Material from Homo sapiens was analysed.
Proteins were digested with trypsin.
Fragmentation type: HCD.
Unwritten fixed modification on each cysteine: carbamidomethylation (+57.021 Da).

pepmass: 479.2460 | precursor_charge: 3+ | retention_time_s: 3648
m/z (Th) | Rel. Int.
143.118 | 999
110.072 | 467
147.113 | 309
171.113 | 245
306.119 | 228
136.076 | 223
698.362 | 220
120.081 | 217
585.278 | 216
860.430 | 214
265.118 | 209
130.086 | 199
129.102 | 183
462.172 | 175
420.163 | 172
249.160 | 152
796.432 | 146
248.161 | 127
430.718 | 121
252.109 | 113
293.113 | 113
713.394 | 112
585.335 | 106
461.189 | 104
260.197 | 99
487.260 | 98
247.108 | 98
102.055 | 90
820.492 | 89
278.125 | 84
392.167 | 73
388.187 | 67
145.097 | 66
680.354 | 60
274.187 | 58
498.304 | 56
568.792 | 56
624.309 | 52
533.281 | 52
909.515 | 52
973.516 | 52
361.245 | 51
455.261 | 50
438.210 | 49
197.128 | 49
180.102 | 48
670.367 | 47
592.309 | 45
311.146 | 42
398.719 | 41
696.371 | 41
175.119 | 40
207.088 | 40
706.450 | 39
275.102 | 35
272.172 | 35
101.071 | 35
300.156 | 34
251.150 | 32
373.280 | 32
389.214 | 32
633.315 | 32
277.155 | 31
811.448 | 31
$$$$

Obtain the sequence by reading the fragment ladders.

The precursor m/z of 479.2460 at charge 3+ translates to a neutral mass of 1434.716 Da.

y series (read from the C-terminus; start 19.018, water plus a proton):
y1 147.113: +128.095 = K
y2 248.161: +101.048 = T
y3 361.245: +113.084 = L/I
y4 498.304: +137.059 = H
y5 585.335: +87.031 = S
y6 713.394: +128.059 = Q
y7 860.430: +147.036 = M(+15.99)
y8 973.516: +113.086 = L/I
Taking the last y ion from MH+ leaves 462.21 = a gap of unknown composition

b series, read from the N-terminus, starting from a proton (1.007):
b2 171.113: +170.106 = a gap, perhaps A + V, or G + L/I
b3 300.156: +129.043 = E

Joining the ladders at b 300.156 and y 973.516: 163.06 = Y

Sequence with mass gaps: [gap 170.106]EYLM[Oxidation]QSHLTK. L is written for L/I.

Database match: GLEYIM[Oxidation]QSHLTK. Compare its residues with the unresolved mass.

170.106: GL, 170.106 by calculation
Whole peptide: calculated 1434.718 Da, measured 1434.716.

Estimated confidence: 0.99
Annotated peaks: immonium Q at 101.071; immonium E at 102.055; immonium H at 110.072; y1-H2O at 129.102; y1-NH3 at 130.086; immonium Y at 136.076; a2 at 143.118; y1 at 147.113; b2 at 171.113; y2 at 248.161; internal-YI-CO at 249.160; internal-HL at 251.150; internal-EY-CO at 265.118; internal-EY-H2O at 275.102; internal-YI at 277.155; internal-EY at 293.113; b3 at 300.156; y3 at 361.245; y7-CH4SO++ at 398.719; y7++ at 430.718; y8-CH4SO++ at 455.261; y8++ at 487.260; y4 at 498.304; y9++ at 568.792; y5 at 585.335; y10-H2O++ at 624.309; y10++ at 633.315; y6-NH3 at 696.371; y6 at 713.394; y7-CH4SO at 796.432; y7 at 860.430; y8-CH4SO at 909.515; y8 at 973.516